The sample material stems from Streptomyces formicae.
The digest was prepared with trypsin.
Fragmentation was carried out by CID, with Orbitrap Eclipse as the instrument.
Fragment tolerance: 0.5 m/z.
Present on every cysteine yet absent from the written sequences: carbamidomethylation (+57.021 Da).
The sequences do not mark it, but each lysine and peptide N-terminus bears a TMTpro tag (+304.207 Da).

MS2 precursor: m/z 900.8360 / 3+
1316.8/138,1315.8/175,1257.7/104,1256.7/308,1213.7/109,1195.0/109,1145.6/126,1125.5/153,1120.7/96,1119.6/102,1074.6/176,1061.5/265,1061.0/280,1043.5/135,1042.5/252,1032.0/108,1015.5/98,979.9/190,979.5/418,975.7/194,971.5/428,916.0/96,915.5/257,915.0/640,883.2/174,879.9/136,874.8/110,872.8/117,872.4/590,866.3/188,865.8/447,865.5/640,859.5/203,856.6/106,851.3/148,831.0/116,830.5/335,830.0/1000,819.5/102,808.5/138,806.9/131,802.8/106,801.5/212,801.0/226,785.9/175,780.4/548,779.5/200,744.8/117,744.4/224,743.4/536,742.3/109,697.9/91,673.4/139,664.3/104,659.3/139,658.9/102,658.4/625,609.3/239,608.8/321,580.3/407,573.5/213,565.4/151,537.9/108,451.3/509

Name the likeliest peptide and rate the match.
FIPEALVAAVDEVAVEYEK
Confidence: 99%

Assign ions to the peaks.
830.0 b13++; 915.0 b15++; 865.5 b14++; 658.4 b10++; 872.4 y4+; 780.4 b12++; 743.4 y3+; 451.3 y1+; 971.5 y5+; 979.5 b16++; 580.3 y2+; 608.8 b9++; 1061.0 b17++; 1042.5 y6+; 744.4 y3+ iso1; 1074.6 b7+; 1315.8 b10+; 1125.5 b18++ or y18++; 565.4 b2+; 1316.8 b10+ iso1; 1043.5 y6+ iso1; 1145.6 b8+; 856.6 b14-H2O++

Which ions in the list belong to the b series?
b2, b7, b8, b9, b10, b12, b13, b14, b15, b16 and b17.